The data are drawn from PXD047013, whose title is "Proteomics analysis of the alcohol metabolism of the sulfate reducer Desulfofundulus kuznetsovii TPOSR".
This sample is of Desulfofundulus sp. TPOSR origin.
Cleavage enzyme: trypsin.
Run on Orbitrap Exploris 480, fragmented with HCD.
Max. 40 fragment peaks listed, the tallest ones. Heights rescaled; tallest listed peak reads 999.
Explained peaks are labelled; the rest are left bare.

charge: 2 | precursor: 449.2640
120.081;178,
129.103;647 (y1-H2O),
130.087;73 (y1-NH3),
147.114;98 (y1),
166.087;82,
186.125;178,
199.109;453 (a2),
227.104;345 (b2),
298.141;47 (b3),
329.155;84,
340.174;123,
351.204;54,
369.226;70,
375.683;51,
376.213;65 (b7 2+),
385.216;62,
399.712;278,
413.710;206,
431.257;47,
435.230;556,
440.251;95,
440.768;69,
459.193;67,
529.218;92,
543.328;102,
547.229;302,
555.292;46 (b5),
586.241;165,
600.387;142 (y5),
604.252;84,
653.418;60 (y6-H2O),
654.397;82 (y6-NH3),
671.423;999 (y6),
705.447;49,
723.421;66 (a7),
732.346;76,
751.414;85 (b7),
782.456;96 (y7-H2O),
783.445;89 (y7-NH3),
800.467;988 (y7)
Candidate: PEATRPVK [99%]
Calculated mass: 896.5080 Da | Mass error: +6.1 ppm | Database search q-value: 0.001 | Measured neutral mass: 896.513 Da | Order not fixed by the main ion series: T4-R5, P6-V7